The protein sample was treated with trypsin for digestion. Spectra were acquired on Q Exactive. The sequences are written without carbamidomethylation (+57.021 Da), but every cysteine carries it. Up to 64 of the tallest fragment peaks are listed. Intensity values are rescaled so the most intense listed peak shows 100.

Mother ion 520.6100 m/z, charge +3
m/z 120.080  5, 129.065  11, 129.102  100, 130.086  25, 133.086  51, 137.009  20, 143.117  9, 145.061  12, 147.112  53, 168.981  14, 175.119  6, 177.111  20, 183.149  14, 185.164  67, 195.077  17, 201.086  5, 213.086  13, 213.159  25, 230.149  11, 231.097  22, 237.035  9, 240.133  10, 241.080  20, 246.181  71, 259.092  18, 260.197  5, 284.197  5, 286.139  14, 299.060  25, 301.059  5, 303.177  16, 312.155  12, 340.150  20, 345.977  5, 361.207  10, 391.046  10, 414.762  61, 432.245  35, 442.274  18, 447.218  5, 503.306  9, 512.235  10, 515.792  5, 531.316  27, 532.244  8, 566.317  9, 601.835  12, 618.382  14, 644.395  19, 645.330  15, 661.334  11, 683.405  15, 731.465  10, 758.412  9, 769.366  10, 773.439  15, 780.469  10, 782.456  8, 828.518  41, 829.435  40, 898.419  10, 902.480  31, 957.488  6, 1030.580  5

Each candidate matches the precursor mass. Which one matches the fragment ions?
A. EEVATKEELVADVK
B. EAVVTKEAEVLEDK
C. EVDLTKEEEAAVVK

EEVATKEELVADVK, option A.

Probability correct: 99%
Fragment assignments: 129.102 y1-H2O, 130.086 y1-NH3, 147.112 y1, 231.097 a2, 241.080 b2-H2O, 246.181 y2, 259.092 b2, 286.139 int(VAD), 340.150 b3-H2O, 361.207 y3, 432.245 y4, 512.235 b5-H2O, 515.792 y9 2+, 531.316 y5, 566.317 y10 2+, 601.835 y11 2+, 644.395 y6, 769.366 b7-H2O, 773.439 y7, 898.419 b8-H2O, 902.480 y8, 1030.580 y9
Looks chimeric with: VIALINDQR/2 at m/z 521.31, with 175.119 y1, 213.159 b2, 284.197 b3, 303.177 y2, 532.244 y4, 645.330 y5, 758.412 y6